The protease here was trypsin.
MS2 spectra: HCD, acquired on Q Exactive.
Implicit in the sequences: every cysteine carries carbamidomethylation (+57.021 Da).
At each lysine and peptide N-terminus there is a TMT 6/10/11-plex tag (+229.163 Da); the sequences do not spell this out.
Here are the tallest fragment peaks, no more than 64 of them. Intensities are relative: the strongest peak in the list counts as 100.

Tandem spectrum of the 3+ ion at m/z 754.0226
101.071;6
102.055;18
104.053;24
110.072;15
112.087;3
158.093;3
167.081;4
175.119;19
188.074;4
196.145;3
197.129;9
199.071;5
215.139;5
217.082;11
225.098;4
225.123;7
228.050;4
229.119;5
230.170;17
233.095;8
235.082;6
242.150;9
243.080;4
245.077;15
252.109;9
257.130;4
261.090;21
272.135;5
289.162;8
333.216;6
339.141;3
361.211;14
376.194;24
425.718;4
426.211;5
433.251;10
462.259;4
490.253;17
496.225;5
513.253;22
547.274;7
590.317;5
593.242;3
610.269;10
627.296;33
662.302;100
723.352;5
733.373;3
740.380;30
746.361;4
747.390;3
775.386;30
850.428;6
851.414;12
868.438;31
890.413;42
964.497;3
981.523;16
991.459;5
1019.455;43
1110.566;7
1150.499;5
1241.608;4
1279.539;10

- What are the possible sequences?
  MEGDLN(+0.98)EMEIQLNHSNR (very strong, 99%)

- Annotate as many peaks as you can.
  * 175.119 = y1
* 289.162 = y2
* 376.194 = y3
* 513.253 = y4
* 257.130 = y4 2+
* 627.296 = y5
* 740.380 = y6
* 868.438 = y7
* 981.523 = y8
* 1110.566 = y9
* 1241.608 = y10
* 361.211 = b1
* 490.253 = b2
* 547.274 = b3
* 662.302 = b4
* 775.386 = b5
* 890.413 = b6
* 1019.455 = b7
* 1150.499 = b8
* 1279.539 = b9
* 158.093 = y1-NH3
* 272.135 = y2-NH3
* 496.225 = y4-NH3
* 610.269 = y5-NH3
* 723.352 = y6-NH3
* 850.428 = y7-H2O
* 851.414 = y7-NH3
* 425.718 = y7-H2O 2+
* 426.211 = y7-NH3 2+
* 964.497 = y8-NH3
* 333.216 = a1
* 462.259 = a2
* 747.390 = a5
* 991.459 = a7
* 217.082 = int N(+0.98)E-CO
* 225.098 = int HS
* 229.119 = int DL
* 233.095 = int EM-CO
* 242.150 = int IQ
* 243.080 = int EM-H2O
* 245.077 = int N(+0.98)E
* 252.109 = int NH
* 261.090 = int EM
* 339.141 = int NHS
* 101.071 = imm(Q)
* 102.055 = imm(E)
* 104.053 = imm(M)
* 110.072 = imm(H)
* 112.087 = imm(R-NH3)
* 230.170 = intact tag

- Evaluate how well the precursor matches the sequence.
  The theoretical m/z is 754.0227, which gives an error of -0.1 ppm.

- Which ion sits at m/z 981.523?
  m/z 981.523 is due to y8, that is, the last 8 residues (IQLNHSNR), charge 1+.

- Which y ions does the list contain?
  y1, y2, y3, y4, y5, y6, y7, y8, y9 and y10.